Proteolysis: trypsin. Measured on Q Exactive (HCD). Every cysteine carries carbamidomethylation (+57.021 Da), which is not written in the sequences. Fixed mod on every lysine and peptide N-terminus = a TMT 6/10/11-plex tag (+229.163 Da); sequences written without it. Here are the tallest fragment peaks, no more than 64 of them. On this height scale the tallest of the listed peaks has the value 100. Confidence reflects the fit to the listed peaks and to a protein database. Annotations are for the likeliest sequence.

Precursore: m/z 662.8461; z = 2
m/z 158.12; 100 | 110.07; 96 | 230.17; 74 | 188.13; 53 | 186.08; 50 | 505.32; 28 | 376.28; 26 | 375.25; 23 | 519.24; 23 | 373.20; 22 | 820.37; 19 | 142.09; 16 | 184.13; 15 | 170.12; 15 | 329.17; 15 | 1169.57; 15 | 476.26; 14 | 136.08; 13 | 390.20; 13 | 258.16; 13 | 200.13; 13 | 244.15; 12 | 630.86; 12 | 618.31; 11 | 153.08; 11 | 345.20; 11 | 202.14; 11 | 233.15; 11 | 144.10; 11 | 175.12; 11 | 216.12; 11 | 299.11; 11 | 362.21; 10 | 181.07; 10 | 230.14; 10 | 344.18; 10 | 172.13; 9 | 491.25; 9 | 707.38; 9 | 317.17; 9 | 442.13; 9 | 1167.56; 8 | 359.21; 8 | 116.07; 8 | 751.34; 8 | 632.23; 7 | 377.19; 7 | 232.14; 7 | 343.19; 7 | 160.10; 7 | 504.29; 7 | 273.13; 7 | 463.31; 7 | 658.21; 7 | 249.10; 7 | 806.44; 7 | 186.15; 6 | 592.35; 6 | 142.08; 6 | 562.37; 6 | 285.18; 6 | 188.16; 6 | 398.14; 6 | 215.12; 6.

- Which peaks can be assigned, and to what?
  intact tag 230.17 | a1 362.21 | y1 376.28 | b1 390.20 | a2 491.25 | y2 505.32 | b2 519.24 | b3 618.31 | y4 707.38 | y5 806.44 | b5 820.37

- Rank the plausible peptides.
  1. CEVSDEK: 95%